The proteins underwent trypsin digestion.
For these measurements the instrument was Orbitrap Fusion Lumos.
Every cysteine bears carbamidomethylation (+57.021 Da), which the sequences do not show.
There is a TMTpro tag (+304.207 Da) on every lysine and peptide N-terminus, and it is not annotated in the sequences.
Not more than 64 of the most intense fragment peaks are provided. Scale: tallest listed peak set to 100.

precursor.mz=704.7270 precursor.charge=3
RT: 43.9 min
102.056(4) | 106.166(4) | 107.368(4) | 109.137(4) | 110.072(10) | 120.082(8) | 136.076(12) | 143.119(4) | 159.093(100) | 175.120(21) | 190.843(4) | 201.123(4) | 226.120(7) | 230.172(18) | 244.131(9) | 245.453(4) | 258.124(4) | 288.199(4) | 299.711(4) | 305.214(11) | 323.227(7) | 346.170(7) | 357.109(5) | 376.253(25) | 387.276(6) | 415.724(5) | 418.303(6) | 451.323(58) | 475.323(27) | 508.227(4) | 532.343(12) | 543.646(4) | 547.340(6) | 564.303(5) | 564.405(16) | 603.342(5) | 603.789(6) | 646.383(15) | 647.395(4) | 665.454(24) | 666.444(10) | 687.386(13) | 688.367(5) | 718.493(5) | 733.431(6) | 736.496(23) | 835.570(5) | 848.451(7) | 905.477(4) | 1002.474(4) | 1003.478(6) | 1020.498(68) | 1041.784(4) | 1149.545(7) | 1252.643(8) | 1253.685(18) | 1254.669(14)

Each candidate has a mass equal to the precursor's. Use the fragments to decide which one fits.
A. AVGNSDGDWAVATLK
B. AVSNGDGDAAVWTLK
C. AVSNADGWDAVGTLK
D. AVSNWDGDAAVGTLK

Option A: AVGNSDGDWAVATLK. Matches among the b and y ions: 12 for A, 8 for B, 5 for C and 6 for D.

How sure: 99%
Peaks accounted for:
imm. W	159.093
b8	1020.498
y1	451.323
b2	475.323
b1	376.253
y3	665.454
y4	736.496
y2	564.405
b4	646.383
b3	532.343
whole tag	305.214
b6	848.451
b5	733.431
b8-NH3	1003.478
y5	835.570
y4-H2O	718.493
b8-H2O	1002.474
b7	905.477
internal WA	258.124